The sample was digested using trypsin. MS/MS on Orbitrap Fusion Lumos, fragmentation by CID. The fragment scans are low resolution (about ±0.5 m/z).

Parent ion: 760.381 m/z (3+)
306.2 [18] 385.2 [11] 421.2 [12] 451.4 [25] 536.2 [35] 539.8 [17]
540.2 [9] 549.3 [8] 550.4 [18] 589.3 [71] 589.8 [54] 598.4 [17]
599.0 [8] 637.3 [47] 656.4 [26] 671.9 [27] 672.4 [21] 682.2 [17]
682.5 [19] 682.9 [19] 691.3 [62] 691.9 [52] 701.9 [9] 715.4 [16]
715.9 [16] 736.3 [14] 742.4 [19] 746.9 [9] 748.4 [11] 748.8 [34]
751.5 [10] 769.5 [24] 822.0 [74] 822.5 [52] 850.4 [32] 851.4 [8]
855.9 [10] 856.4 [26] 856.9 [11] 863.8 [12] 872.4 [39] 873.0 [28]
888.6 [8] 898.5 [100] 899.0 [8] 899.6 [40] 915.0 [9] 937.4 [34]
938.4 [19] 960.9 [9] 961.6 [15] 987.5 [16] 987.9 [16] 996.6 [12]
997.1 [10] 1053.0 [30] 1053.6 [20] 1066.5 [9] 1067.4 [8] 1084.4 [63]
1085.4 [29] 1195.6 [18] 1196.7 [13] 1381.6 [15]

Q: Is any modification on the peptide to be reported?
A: Yes. Modification entry: a TMTpro tag on the N-terminus.

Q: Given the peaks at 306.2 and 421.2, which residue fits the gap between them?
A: Subtraction gives 115.0, which matches the residue mass of aspartate (D) (115.0).

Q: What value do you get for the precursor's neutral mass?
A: The neutral mass is 2278.121 Da, from (m/z − 1.00728) × 3.

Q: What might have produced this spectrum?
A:
1. [+304.2071]-GFFIEPTVFSNVTDDMR - 99%

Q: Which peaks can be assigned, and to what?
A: 306.2 = y2, 421.2 = y3, 536.2 = y4, 637.3 = y5, 736.3 = y6, 850.4 = y7, 937.4 = y8, 1084.4 = y9, 1381.6 = y12, 691.3 = y12++, 656.4 = b3, 769.5 = b4, 898.5 = b5, 1195.6 = b8, 598.4 = b8++, 671.9 = b9++, 715.4 = b10++, 822.0 = b12++, 872.4 = b13++, 987.5 = b15++, 1053.0 = b16++, 1066.5 = y9-H2O, 746.9 = y13-H2O++, 751.5 = b4-H2O, 589.3 = b8-H2O++, 851.4 = y7 M+1, 938.4 = y8 M+1, 1085.4 = y9 M+1, 1196.7 = b8 M+1

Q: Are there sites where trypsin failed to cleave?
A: None.